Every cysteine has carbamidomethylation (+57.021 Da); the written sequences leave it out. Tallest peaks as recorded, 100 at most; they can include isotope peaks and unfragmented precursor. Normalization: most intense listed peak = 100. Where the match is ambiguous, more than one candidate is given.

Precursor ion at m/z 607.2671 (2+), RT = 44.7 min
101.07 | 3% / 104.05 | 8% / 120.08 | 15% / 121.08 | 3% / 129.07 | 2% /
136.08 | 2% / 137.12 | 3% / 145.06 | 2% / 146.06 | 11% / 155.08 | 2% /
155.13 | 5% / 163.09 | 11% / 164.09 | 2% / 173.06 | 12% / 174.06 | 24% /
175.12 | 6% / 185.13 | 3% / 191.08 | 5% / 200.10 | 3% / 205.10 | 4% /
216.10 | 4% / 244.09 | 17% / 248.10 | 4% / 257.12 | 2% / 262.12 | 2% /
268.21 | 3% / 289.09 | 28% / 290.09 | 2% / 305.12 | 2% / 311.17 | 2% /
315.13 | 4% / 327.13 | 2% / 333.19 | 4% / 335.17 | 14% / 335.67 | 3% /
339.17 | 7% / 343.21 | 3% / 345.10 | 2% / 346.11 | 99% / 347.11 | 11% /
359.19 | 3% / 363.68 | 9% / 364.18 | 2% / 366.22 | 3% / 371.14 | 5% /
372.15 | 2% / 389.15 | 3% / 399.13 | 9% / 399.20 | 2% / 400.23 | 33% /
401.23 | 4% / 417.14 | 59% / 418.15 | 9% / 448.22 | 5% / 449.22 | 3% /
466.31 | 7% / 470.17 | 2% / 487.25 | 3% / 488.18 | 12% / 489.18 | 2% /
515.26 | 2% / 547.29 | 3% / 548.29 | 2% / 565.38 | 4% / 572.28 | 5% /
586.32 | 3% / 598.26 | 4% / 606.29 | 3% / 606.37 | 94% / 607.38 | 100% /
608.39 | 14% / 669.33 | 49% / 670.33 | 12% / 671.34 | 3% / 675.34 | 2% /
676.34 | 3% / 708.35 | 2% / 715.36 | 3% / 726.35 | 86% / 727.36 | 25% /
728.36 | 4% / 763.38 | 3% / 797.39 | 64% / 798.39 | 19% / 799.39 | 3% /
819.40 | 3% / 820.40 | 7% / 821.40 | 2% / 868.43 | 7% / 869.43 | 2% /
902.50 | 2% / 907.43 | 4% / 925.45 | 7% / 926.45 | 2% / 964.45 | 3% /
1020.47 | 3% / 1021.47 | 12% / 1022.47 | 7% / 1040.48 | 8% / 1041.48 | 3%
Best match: (+42.01)-MDGAAGPGDGPAR [99%]
Molecular formula: C48H76N16O19S
Theoretical neutral mass: 1212.5193 Da
Error: +0.3 ppm
Cleavages seen: 11 of 12
Precursor neutral mass: 1212.520 Da
Residues whose order the peaks leave open: P11-A12
Fragment ions:
internal-GA-CO	101.07
imm(M)	104.05
internal-GA	129.07
internal-DG-CO	145.06
a1+	146.06
internal-GP	155.08
internal-DG	173.06
b1+	174.06
y1+	175.12
internal-GAA	200.10
internal-DGA	244.09
internal-GAAG	257.12
b2+	289.09
b2+ isotope	290.09
internal-DGAA	315.13
internal-GPGD	327.13
y7++	335.17
y7++ isotope	335.67
y3+	343.21
b3+	346.11
b3+ isotope	347.11
y8++	363.68
y8++ isotope	364.18
a4+	389.15
b4-H2O+	399.13
y9++	399.20
y4+	400.23
y4+ isotope	401.23
b4+	417.14
b4+ isotope	418.15
b5-H2O+	470.17
b5+	488.18
b5+ isotope	489.18
y5+	515.26
y6+	572.28
precursor-H2O++	598.26
y7+	669.33
y7+ isotope	670.33
y7+ 2nd isotope	671.34
y8-H2O+	708.35
y8+	726.35
y8+ isotope	727.36
y8+ 2nd isotope	728.36
y9+	797.39
y9+ isotope	798.39
y9+ 2nd isotope	799.39
y10+	868.43
y10+ isotope	869.43
y11-H2O+	907.43
y11+	925.45
y11+ isotope	926.45
y12+	1040.48
y12+ isotope	1041.48

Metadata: The origin of the sample is Homo sapiens. Digestion protease: trypsin. Fragmented by HCD.